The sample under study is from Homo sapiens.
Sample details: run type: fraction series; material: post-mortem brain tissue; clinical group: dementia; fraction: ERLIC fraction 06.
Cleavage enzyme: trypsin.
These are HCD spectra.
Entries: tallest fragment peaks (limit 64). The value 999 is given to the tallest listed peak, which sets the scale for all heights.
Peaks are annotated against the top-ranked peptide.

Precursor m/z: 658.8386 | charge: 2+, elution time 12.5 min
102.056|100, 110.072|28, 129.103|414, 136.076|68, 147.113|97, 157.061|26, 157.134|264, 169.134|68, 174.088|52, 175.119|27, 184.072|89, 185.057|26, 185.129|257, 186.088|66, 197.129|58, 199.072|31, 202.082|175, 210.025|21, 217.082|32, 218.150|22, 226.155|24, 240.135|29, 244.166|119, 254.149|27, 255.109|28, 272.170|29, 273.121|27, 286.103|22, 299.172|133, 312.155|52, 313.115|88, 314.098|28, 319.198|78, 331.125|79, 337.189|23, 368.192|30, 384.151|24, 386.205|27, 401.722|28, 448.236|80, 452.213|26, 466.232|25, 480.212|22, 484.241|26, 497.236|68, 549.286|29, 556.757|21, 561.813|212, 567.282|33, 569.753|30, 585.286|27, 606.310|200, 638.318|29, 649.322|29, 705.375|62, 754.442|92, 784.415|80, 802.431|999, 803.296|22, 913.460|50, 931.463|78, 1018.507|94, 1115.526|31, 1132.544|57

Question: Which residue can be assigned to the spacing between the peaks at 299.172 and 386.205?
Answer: A difference of 87.033 is observed; it matches serine (S), residue mass 87.032.

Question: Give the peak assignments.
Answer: 147.113 -> y(1); 218.150 -> y(2); 319.198 -> y(3); 448.236 -> y(4); 549.286 -> y(5); 606.310 -> y(6); 705.375 -> y(7); 802.431 -> y(8); 401.722 -> y(8)(2+); 931.463 -> y(9); 1018.507 -> y(10); 1132.544 -> y(11); 185.129 -> b(2); 299.172 -> b(3); 386.205 -> b(4); 129.103 -> y(1)-H2O; 784.415 -> y(8)-H2O; 913.460 -> y(9)-H2O; 1115.526 -> y(11)-NH3; 368.192 -> b(4)-H2O; 497.236 -> b(5)-H2O; 157.134 -> a(2); 169.134 -> internal PV-CO; 174.088 -> internal NS-CO; 184.072 -> internal NS-H2O; 186.088 -> internal AN; 197.129 -> internal PV; 199.072 -> internal SE-H2O; 202.082 -> internal NS; 217.082 -> internal SE; 254.149 -> internal PVG; 255.109 -> internal ANS-H2O; 273.121 -> internal ANS; 313.115 -> internal NSE-H2O; 331.125 -> internal NSE; 484.241 -> internal PVGTQ[Deamidated]; 585.286 -> internal PVGTQ[Deamidated]T; 102.056 -> immonium E

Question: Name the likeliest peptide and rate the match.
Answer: LANSEPVGTQ[Deamidated]TAK (confidence 99%)